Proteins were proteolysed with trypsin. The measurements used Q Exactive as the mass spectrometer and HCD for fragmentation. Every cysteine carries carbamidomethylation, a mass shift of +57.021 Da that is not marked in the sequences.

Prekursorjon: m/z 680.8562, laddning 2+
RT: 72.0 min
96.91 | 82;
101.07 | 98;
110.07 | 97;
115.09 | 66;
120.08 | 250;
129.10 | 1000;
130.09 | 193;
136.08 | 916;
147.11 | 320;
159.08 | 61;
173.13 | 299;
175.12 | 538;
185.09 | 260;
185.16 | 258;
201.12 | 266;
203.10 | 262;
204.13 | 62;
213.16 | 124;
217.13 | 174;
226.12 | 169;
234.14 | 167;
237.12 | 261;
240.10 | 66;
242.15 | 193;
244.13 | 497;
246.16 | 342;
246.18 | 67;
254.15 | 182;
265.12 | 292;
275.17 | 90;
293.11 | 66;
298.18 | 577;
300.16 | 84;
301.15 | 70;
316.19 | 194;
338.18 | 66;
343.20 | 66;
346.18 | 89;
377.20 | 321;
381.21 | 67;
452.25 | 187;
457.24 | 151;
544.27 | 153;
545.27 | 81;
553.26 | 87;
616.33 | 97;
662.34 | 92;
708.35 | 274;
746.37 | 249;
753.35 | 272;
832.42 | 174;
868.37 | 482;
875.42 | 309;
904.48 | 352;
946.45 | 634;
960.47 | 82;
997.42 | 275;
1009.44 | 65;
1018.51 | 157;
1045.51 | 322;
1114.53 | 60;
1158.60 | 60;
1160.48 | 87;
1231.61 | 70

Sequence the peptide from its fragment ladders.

With m/z 680.8562 and charge 2+, the precursor has a neutral mass of 1359.698 Da.

We read the y series from the C-terminus, starting from water plus a proton (19.018):
y1 147.11: +128.09 = K
y2 246.18: +99.07 = V
y? 746.37: +500.19 = a gap of unknown composition
y? 875.42: +129.05 = E
y? 946.45: +71.03 = A
y? 1045.51: +99.06 = V
y? 1158.60: +113.09 = L/I
The gap from the last y ion to the whole peptide (MH+) is 202.11, which corresponds to a gap consistent with T + T

b-ion series, N-terminus onward, starting at 1.007 (a proton):
b2 203.10: +202.09 = a gap (could be A + M, or T + T, in either order)
b3 316.19: +113.09 = L/I

Result: [202.09]LVAE[500.19]VK, incomplete where a mass is shown. Read L as L or I.

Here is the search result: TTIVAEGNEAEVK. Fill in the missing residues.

TT accounts for the 202.09 gap (calc. 202.095).
GNEAE accounts for the 500.19 gap (calc. 500.187).
The whole peptide comes to 1359.688 Da, against 1359.698 measured.

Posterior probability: 0.90
Labelled peaks:
- y1, 147.11
- y2, 246.18
- y7, 746.37
- y8, 875.42
- y9, 946.45
- y10, 1045.51
- y11, 1158.60
- b2, 203.10
- b3, 316.19
- y1-H2O, 129.10
- y1-NH3, 130.09
- b2-H2O, 185.09
- b3-H2O, 298.18
- internal VAE, 300.16